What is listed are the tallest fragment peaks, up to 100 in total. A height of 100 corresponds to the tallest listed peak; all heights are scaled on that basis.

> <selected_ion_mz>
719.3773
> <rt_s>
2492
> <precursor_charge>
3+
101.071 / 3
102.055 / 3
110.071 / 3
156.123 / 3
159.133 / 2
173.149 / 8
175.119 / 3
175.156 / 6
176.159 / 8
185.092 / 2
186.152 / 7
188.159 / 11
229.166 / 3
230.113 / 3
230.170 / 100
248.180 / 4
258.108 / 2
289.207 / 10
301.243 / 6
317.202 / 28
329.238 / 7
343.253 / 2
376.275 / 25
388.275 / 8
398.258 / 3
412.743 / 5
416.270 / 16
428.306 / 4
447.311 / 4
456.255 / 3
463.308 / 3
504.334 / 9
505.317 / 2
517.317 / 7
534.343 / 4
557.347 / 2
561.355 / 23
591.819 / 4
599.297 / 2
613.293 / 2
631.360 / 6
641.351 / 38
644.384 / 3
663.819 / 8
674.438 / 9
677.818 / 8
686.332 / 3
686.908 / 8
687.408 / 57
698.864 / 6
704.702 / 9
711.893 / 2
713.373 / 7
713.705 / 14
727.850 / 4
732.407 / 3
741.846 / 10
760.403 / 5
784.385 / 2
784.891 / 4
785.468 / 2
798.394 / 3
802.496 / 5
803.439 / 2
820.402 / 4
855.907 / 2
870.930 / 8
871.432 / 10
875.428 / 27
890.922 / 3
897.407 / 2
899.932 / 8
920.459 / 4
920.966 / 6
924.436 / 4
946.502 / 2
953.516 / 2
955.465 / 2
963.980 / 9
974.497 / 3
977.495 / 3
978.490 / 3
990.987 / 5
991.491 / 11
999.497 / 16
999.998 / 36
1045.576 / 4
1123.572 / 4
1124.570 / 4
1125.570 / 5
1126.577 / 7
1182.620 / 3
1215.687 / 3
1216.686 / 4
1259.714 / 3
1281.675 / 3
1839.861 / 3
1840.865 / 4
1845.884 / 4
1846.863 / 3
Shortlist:
* [TMT6plex]-SVTNEDVTQEQLGGAK[TMT6plex] + a sodium ion in place of a proton (+21.982 Da) (site open), 0.90
Protein: Propionyl-CoA carboxylase beta chain, mitochondrial (Pccb, Q99MN9)
Protein's organism: Mus musculus
Peak labels: 101.07 -> imm(Q); 102.06 -> imm(E); 230.17 -> cleaved tag; 289.21 -> a(1); 317.20 -> b(1); 376.28 -> y(1); 388.28 -> a(2); 398.26 -> b(2)-H2O; 416.27 -> b(2); 447.31 -> y(2); 504.33 -> y(3); 517.32 -> b(3); 561.36 -> y(4); 591.82 -> y(9)^2+; 631.36 -> b(4); 641.35 -> y(10)^2+; 674.44 -> y(5); 698.86 -> y(11)^2+; 713.37 -> precursor-H2O^3+; 713.71 -> precursor-NH3^3+; 732.41 -> a(5); 760.40 -> b(5); 785.47 -> y(6)-NH3; 802.50 -> y(6); 820.40 -> y(13)^2+; 870.93 -> y(14)^2+; 871.43 -> y(14)^2+ isotope; 875.43 -> b(6); 920.46 -> y(15)^2+; 920.97 -> y(15)^2+ isotope; 946.50 -> a(7); 953.52 -> y(7); 974.50 -> b(7); 1182.62 -> y(9)

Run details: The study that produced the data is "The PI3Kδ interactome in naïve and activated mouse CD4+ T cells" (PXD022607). Sample species: Mus musculus. The sample: material: CD4+ T cell blasts; extract: streptavidin affinity purification; mixed: p110δ-AviTag vs control pull-down, unstimulated vs TCR-stimulated. The peptides result from digestion with trypsin. Fragmentation: HCD; instrument: Q Exactive Plus.